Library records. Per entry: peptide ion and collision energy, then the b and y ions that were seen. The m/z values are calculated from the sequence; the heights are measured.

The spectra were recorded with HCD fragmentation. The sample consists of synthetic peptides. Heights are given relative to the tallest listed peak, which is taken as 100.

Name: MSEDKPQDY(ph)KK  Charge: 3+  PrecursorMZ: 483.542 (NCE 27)
147.113 2 y1
219.080 5 b2
429.691 1 y6^2+
493.739 6 y7^2+
518.237 3 y3
551.252 8 y8^2+
615.774 14 y9^2+
633.264 2 y4
659.290 100 y10^2+
858.376 11 y6

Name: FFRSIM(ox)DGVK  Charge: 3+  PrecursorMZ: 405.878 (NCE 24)
147.113 11 y1
246.181 1 y2
269.642 1 b4^2+
283.136 2 y5^2+
295.144 2 b2
303.203 13 y3
326.184 1 b5^2+
399.702 2 b6^2+
418.230 10 y4
451.245 1 b3
457.215 2 b7^2+
461.245 34 y8^2+
485.726 2 b8^2+
534.779 100 y9^2+
538.277 4 b4
565.265 11 y5
651.361 6 b5
970.445 3 b8

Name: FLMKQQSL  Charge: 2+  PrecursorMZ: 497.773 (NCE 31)
132.102 30 y1
219.134 31 y2
261.160 49 b2
324.681 3 b5^2+
347.193 6 y3
392.200 3 b3
475.251 13 y4
520.295 2 b4
648.354 19 b5
734.387 100 y6
776.412 9 b6
847.471 18 y7
863.444 4 b7

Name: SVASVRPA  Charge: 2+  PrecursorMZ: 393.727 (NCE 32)
187.108 31 y2
258.145 2 b3
343.209 6 y3
442.277 7 y4
529.309 24 y5
600.346 100 y6

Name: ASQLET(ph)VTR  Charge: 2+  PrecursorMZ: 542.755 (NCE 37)
159.076 47 b2
175.119 96 y1
276.167 100 y2
287.135 29 b3
375.235 62 y3
400.219 8 b4
556.249 8 y4
685.292 19 y5
798.376 63 y6
910.392 6 b8

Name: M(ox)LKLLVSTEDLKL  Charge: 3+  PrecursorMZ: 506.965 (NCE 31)
132.102 16 y1
260.197 33 y2
261.127 8 b2
308.199 4 b5^2+
357.733 3 b6^2+
359.703 9 y6^2+
373.281 22 y3
389.222 6 b3
401.249 4 b7^2+
403.219 4 y7^2+
488.308 20 y4
502.306 29 b4
615.390 100 b5
617.350 32 y5
714.458 24 b6
718.398 25 y6
801.490 5 b7
805.430 52 y7
904.499 5 y8
1146.608 1 b10

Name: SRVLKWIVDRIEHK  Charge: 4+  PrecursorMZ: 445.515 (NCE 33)
147.113 80 y1
207.111 4 y3^2+
244.140 22 b2
284.172 14 y2
341.703 7 y5^2+
343.209 30 b3
385.737 37 b6^2+
399.217 12 y6^2+
442.279 8 b7^2+
448.751 45 y7^2+
456.293 80 b4
499.296 8 b12^3+
505.293 57 y8^2+
526.298 6 y4
544.983 10 b13^3+
584.388 100 b5
598.333 41 y9^2+
662.380 9 y10^2+
748.441 29 b12^2+
797.426 7 y6
896.495 23 y7
1009.579 5 y8

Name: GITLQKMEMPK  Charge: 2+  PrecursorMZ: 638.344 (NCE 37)
147.113 34 y1
171.113 41 b2
244.166 100 y2
272.160 41 b3
375.206 21 y3
385.245 5 b4
386.723 2 b7^2+
502.767 3 y8^2+
504.249 11 y4
553.291 7 y9^2+
635.289 21 y5
641.398 9 b6
763.384 28 y6
772.439 5 b7
891.443 17 y7
901.481 10 b8
1004.527 12 y8
1032.522 4 b9
1105.574 10 y9